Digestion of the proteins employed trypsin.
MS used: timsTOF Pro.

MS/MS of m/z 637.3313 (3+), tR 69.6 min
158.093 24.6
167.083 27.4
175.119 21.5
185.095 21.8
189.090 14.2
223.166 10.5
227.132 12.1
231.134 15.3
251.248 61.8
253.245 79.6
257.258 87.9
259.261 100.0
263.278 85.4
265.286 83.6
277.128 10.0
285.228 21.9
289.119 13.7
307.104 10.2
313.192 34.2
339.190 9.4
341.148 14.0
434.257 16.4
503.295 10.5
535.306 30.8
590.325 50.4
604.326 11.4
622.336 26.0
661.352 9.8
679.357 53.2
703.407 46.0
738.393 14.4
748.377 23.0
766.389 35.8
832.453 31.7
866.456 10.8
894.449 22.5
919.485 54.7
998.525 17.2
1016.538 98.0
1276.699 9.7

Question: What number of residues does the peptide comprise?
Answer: It has 16 residues.

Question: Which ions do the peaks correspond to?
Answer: 158.093 y1-NH3; 175.119 y1; 434.257 b1; 503.295 y5; 535.306 b2; 590.325 y6; 604.326 b3-H2O; 622.336 b3; 661.352 b4-H2O; 679.357 b4; 703.407 y7; 738.393 a5; 748.377 b5-H2O; 766.389 b5; 832.453 y8; 866.456 a6; 894.449 b6; 919.485 y9; 998.525 y10-H2O; 1016.538 y10

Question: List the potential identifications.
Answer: [+304.2071]-ETSGSQPSELSSGIAR
How sure: 99%

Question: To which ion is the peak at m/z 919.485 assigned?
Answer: mz=919.485; ion=y9; description=the last 9 residues (SELSSGIAR), charge 1+

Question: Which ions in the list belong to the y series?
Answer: y1, y5, y6, y7, y8, y9 and y10.

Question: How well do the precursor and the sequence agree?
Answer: The m/z calculates to 637.3311, so the error is +0.4 ppm.